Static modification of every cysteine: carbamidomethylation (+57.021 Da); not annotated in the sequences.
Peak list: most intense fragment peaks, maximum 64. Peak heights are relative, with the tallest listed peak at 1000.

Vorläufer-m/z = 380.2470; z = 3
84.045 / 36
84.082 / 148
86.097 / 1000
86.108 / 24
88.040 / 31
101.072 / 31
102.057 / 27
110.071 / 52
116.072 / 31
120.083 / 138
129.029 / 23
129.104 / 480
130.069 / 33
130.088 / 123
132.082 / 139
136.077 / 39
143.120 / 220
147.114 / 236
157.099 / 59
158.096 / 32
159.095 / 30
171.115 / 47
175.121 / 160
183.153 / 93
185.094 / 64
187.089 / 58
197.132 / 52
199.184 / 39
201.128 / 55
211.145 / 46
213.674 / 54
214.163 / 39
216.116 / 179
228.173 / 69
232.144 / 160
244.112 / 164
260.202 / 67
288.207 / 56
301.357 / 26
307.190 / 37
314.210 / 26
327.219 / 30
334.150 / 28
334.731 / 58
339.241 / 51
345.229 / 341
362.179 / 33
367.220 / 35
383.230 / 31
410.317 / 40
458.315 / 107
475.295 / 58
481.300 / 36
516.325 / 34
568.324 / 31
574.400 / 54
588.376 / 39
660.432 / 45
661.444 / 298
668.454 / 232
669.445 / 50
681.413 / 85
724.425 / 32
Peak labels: 84.082 = Imm-K-NH3, 86.097 = Imm-L/I, 143.120 = int. IG-CO, 158.096 = y1-NH3+, 159.095 = Imm-W, 171.115 = int. IG, 175.121 = y1+, 183.153 = int. PI-CO, 211.145 = int. PI, 216.116 = a2+, 228.173 = int. VK, 232.144 = y2+, 244.112 = b2+, 327.219 = y3-H2O+, 334.731 = y6++, 339.241 = int. KPI, 345.229 = y3+, 458.315 = y4+, 668.454 = y6+, 681.413 = b6+
Shortlist:
1. GWVKPIIIGR, 99%
PTMs: none; Chemical formula: C55H91N15O11; Mass error: +14.8 ppm; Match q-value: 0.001; Protein's organism: Homo sapiens; Neutral mass: 1137.719 Da; Peptide ends: one end was not made by the enzyme; Order not shown by the fragments: G1-W2, V3-K4, P5-I6

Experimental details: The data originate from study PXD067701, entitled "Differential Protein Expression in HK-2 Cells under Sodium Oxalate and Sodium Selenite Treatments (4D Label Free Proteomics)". Organism of origin: Homo sapiens. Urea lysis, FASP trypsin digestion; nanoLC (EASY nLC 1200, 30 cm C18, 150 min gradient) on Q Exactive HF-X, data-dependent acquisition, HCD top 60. Experimental condition: strain: HK-2; material: cells; treatment: sodium oxalate. The proteins had been digested by trypsin. How were the ions fragmented? By HCD.